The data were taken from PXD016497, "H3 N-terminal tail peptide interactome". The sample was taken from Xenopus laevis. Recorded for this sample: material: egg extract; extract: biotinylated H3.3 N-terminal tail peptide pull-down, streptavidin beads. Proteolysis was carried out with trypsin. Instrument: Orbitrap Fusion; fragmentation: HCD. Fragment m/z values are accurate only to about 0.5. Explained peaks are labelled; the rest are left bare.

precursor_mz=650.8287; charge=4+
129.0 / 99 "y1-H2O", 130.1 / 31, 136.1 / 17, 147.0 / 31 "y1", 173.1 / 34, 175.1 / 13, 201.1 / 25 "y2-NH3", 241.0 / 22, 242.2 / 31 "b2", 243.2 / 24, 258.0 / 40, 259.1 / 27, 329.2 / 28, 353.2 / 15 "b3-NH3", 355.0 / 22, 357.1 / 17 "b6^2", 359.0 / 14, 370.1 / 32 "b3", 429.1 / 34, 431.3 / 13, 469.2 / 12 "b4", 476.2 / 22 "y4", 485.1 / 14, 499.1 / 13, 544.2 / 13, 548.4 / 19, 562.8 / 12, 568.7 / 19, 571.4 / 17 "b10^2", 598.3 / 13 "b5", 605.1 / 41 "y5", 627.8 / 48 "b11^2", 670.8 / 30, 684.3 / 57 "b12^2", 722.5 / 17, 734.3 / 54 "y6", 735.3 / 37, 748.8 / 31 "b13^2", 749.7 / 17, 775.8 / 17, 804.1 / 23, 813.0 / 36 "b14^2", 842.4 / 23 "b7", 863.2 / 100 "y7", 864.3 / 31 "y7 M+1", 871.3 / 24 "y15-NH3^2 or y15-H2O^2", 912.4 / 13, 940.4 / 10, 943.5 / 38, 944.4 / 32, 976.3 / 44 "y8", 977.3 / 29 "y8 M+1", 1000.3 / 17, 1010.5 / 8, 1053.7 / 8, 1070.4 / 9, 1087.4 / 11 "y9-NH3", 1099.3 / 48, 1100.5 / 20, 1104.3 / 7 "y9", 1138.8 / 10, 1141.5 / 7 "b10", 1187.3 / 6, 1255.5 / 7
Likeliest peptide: LKQVEDEKNGLLEQLEEEEEAK [99%]
Calculated mass: 2599.2865 Da; Mass error: -0.3 ppm; Bond coverage: 16 of 21; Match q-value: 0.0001; Taxon: Xenopus laevis; Precursor neutral mass: 2599.286 Da; Order not fixed by the main ion series: L1-K2, K8-G10, E19-A21